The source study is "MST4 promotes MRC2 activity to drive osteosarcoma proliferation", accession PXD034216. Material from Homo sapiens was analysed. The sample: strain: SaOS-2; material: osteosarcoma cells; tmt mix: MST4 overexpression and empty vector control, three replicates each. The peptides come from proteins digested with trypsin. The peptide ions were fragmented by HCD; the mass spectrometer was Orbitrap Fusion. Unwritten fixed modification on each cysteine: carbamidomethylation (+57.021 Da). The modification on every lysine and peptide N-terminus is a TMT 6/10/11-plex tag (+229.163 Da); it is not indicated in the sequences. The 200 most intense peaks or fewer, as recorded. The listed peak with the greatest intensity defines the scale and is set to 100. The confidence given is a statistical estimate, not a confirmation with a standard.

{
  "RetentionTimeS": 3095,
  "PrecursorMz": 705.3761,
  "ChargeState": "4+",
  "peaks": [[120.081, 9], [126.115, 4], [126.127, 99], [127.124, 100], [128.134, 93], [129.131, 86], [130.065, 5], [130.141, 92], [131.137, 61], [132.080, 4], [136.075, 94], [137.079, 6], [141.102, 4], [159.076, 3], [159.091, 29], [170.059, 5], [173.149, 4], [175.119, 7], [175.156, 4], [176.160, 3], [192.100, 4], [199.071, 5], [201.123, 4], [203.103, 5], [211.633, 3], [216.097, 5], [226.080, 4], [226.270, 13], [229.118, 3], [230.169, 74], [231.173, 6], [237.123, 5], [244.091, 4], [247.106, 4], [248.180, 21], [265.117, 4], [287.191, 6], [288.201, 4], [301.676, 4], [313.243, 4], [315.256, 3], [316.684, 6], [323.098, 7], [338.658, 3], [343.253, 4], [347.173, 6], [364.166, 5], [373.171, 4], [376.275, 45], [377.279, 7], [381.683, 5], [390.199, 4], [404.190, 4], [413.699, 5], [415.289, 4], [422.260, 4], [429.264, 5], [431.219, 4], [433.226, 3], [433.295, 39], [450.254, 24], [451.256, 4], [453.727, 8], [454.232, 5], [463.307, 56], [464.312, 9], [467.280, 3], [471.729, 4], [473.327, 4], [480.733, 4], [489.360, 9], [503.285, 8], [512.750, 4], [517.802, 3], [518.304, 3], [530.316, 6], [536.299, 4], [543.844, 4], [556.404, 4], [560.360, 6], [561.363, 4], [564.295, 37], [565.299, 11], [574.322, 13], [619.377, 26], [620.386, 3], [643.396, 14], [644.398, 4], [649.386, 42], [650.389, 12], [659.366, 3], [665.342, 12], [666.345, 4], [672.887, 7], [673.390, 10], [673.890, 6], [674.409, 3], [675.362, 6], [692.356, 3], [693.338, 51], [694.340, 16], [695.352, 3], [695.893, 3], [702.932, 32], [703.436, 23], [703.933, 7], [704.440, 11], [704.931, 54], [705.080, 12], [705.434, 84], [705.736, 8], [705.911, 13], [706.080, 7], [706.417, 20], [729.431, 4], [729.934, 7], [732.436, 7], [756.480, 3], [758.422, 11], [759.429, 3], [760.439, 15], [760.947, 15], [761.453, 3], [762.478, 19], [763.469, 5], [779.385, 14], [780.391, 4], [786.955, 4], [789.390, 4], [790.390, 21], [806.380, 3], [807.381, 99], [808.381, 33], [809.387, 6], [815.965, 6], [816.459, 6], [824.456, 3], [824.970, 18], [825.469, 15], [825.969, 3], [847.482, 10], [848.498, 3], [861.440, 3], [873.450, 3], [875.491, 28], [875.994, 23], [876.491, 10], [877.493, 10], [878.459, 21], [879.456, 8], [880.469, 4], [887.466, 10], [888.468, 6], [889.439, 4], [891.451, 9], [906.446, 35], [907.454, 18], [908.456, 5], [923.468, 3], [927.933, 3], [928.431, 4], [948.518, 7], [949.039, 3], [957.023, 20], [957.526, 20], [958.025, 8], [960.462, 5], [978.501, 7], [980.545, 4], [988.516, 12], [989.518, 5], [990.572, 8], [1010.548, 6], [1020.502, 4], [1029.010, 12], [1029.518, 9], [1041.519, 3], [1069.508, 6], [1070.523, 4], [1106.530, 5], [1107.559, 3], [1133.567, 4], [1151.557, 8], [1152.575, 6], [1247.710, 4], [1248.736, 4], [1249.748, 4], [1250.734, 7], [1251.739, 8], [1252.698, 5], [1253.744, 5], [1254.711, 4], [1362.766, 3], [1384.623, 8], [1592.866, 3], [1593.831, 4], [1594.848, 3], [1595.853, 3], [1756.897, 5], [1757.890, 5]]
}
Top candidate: GYNENVYTEDGKLDIWSK (confident, 99%)
PTMs: only the fixed ones
Precursor error: -1.4 ppm
Intensity explained: 66%
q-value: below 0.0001
Source protein: Mediator of RNA polymerase II transcription subunit 27 (MED27, Q6P2C8)
Location: 216-233
Species: Homo sapiens
Order taken from the database: G11-K12
Peak annotations: 126.115 reporter, 126.127 reporter, 127.124 reporter, 128.134 reporter, 129.131 reporter, 130.141 reporter, 131.137 reporter, 136.075 Imm-Y, 137.079 Imm-Y isotope, 159.091 Imm-W, 201.123 LD-28 internal, 216.097 NE-28 internal, 226.080 NE-18 internal, 229.118 LD internal, 230.169 cleaved tag, 231.173 cleaved tag isotope, 237.123 YT-28 internal, 244.091 NE internal, 247.106 YT-18 internal, 265.117 YT internal, 287.191 b1, 316.684 y3-17^2, 376.275 y1, 377.279 y1 isotope, 422.260 a2, 450.254 b2, 451.256 b2 isotope, 463.307 y2, 464.312 y2 isotope, 530.316 DGK internal, 536.299 a3, 564.295 b3, 565.299 b3 isotope, 643.396 DGKL internal, 644.398 DGKL internal isotope, 649.386 y3, 650.389 y3 isotope, 665.342 a4, 666.345 a4 isotope, 693.338 b4, 694.340 b4 isotope, 702.932 y8^2, 703.436 y8^2 isotope, 703.933 y8^2 2nd isotope, 704.440 y8^2 3rd isotope, 760.439 y9^2, 762.478 y4, 779.385 a5, 780.391 a5 isotope, 807.381 b5, 808.381 b5 isotope, 809.387 b5 2nd isotope, 815.965 y10-18^2, 824.970 y10^2, 825.469 y10^2 isotope, 825.969 y10^2 2nd isotope, 875.491 y11^2, 875.994 y11^2 isotope, 876.491 y11^2 2nd isotope, 877.493 y5, 878.459 a6, 879.456 a6 isotope, 906.446 b6, 907.454 b6 isotope, 908.456 b6 2nd isotope, 948.518 y12-17^2, 957.023 y12^2, 957.526 y12^2 isotope, 958.025 y12^2 2nd isotope, 990.572 y6, 1020.502 b14-17^2, 1029.010 b14^2, 1029.518 b14^2 isotope, 1041.519 a7, 1069.508 b7